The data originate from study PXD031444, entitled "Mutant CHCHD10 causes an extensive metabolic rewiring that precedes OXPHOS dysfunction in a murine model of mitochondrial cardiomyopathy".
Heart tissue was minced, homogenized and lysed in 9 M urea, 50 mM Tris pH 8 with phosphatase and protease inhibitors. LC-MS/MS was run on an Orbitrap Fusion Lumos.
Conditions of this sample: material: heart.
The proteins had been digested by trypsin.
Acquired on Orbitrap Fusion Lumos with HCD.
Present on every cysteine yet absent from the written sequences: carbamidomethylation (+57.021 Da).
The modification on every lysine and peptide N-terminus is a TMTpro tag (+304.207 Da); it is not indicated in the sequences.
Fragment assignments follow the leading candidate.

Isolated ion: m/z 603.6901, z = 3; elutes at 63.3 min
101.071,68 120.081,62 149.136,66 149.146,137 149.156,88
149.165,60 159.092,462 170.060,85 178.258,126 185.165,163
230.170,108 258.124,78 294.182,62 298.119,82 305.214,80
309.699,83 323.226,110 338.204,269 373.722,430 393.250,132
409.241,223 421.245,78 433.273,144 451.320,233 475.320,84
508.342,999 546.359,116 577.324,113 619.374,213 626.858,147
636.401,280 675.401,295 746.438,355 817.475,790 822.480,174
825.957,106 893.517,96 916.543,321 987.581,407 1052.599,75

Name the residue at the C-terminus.
K (lysine).

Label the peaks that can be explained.
y1 +K (451.320); y2 +G (508.342); y3 +Q (636.401); y4 +W (822.480); y5 +A (893.517); b1 +Q (433.273); b2 +L (546.359); b3 +E (675.401); b4 +A (746.438); b5 +A (817.475); b6 +V (916.543); b7 +A (987.581); y3-NH3 (619.374); AW internal (258.124); Imm-Q (101.071); Imm-W (159.092); cleaved tag (305.214)

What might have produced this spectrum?
QLEAAVAWQGK
Conf.: 99%
Other contenders: n/a